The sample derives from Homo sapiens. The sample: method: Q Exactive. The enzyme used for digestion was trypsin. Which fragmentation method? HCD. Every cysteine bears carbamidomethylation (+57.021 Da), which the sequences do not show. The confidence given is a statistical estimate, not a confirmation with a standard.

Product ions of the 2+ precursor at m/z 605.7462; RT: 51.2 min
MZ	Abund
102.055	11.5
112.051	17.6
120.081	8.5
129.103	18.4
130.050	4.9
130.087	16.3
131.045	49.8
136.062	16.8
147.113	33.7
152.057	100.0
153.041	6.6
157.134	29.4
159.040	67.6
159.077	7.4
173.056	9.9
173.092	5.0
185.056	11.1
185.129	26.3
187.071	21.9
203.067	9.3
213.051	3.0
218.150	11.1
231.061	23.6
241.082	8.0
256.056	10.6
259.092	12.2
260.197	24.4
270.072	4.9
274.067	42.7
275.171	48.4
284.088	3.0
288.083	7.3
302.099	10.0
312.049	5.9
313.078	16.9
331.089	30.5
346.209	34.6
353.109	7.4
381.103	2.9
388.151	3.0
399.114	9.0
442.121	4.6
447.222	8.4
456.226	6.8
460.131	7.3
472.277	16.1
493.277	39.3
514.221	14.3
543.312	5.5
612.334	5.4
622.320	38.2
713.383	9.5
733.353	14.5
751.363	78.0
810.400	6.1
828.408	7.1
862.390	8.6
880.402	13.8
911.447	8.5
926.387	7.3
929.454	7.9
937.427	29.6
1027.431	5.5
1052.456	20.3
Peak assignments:
  102.055 immonium E
  120.081 immonium F
  129.103 y(1)-H2O
  130.087 y(1)-NH3
  131.045 a(1)
  147.113 y(1)
  159.040 b(1)
  159.077 internal GE-CO
  173.056 internal DG
  187.071 internal GE
  218.150 y(2)
  241.082 internal EE-H2O
  256.056 b(2)-H2O
  259.092 internal EE
  274.067 b(2)
  275.171 y(3)
  284.088 internal DGE-H2O
  302.099 internal DGE
  313.078 b(3)-H2O
  331.089 b(3)
  346.209 y(4)
  442.121 b(4)-H2O
  460.131 b(4)
  493.277 y(5)
  622.320 y(6)
  733.353 y(7)-H2O
  751.363 y(7)
  862.390 y(8)-H2O
  880.402 y(8)
  937.427 y(9)
  1052.456 y(10)
First choice: [Carbamyl]-DDGEEEFAGAK
P(correct): 99%
Modifications: carbamylation on the N-terminus
Theoretical neutral mass: 1209.4786 Da
Matched intensity: 63%
Backbone bonds with an ion: 10 of 10
Observed mass: 1209.478 Da
Order not fixed by the main ion series: none